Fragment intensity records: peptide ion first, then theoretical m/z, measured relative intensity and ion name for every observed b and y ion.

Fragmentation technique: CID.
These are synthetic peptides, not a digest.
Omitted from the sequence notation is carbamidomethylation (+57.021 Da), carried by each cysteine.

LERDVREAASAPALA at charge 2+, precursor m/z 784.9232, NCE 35
371.229	18	y4
399.235	9	b3
442.266	14	y5
449.741	3	b7++
478.762	3	y10++
485.259	6	b8++
514.262	75	b4
520.778	5	b9++
528.296	2	y11++
529.298	4	y6
564.294	16	b10++
585.809	15	y12++
600.335	29	y7
613.330	5	b5
648.339	7	b12++
663.860	59	y13++
671.372	5	y8
683.857	51	b13++
728.381	11	y14++
740.399	82	b14++
769.432	16	b6
800.415	1	y9
898.474	4	b7
956.516	5	y10
969.511	3	b8
1040.548	3	b9
1055.584	100	y11
1170.611	12	y12
1198.617	6	b11

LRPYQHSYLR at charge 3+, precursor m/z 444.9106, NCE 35
175.119	5	y1
270.192	16	b2
288.203	5	y2
329.687	59	b5++
338.182	35	y5++
398.217	30	b6++
451.266	27	y3
523.264	35	b8++
530.309	16	b4
532.270	16	y8++
538.298	100	y4
579.806	11	b9++
658.367	70	b5
675.357	35	y5

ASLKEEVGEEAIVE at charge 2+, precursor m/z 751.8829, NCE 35
247.129	17	y2
360.213	3	y3
400.255	3	b4
407.719	1	b8++
431.250	3	y4
472.240	3	b9++
529.298	4	b5
536.761	9	b10++
560.293	13	y5
572.280	50	b11++
616.306	2	y11++
628.822	63	b12++
658.341	12	b6
672.848	4	y12++
678.356	100	b13++
689.335	3	y6
716.364	5	y13++
757.409	10	b7
814.430	5	b8
845.425	8	y8
943.473	20	b9
974.468	5	y9
1072.516	10	b10
1103.510	4	y10
1143.553	27	b11
1231.605	1	y11
1256.637	68	b12
1355.705	3	b13

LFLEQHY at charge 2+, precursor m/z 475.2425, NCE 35
182.081	2	y1
261.160	40	b2
319.140	3	y2
345.166	4	y5++
374.244	7	b3
384.706	2	b6++
418.701	4	y6++
447.199	6	y3
503.286	3	b4
576.241	20	y4
689.325	100	y5
768.404	3	b6
836.394	7	y6